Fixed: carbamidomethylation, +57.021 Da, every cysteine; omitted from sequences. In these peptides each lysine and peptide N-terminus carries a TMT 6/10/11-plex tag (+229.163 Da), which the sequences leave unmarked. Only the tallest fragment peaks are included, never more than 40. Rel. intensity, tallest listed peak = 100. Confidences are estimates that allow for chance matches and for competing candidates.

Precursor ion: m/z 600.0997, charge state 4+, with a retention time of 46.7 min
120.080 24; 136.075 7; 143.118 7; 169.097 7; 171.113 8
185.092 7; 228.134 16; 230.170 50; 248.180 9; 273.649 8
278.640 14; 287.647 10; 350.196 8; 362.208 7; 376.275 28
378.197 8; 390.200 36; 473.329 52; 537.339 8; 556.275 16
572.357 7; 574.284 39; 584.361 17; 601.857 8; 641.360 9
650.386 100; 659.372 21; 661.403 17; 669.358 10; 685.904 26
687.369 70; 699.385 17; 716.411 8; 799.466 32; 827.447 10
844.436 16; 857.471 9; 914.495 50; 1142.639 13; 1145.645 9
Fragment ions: [(376.275, "y_1+ +K"), (473.329, "y_2+ +P"), (716.411, "y_4+ +DQ"), (537.339, "y_5++ +K"), (601.857, "y_6++ +E"), (650.386, "y_7++ +P"), (685.904, "y_8++ +A"), (799.466, "y_11++ +GGL"), (390.200, "b_1+ +C"), (574.284, "b_3+ +PS"), (687.369, "b_4+ +I"), (857.471, "b_6+ +LG"), (914.495, "b_7+ +G"), (584.361, "y_3-NH3+"), (699.385, "y_4-NH3+"), (350.196, "y_4-NH3++"), (556.275, "b_3-H2O+"), (669.358, "b_4-H2O+"), (362.208, "a_1+"), (659.372, "a_4+"), (143.118, "int LG-CO"), (169.097, "int AP"), (171.113, "int LG"), (185.092, "int PS"), (228.134, "int LGG"), (827.447, "int PEKDQ"), (230.170, "intact tag")]
Putative peptide: CPSILGGLAPEKDQPK (prob. 0.99)
Mods: only the fixed ones
Elemental formula: C98[13C]12H184N23[15N]3O30S
Calculated monoisotopic mass: 2396.3706 Da
Mass error: -0.4 ppm
Explained intensity: 82%
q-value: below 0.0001
Source protein: CCR4-NOT transcription complex subunit 1 (CNOT1, A5YKK6)
Residues: 624-639
Protein's organism: Homo sapiens
Precursor neutral mass: 2396.370 Da

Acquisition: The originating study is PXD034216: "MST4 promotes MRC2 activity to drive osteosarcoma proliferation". Sample from Homo sapiens. Conditions of this sample: strain: SaOS-2; material: osteosarcoma cells; tmt mix: MST4 overexpression and empty vector control, three replicates each. Proteins were subjected to digestion with trypsin. The peptide ions were fragmented by HCD; the mass spectrometer was Orbitrap Fusion.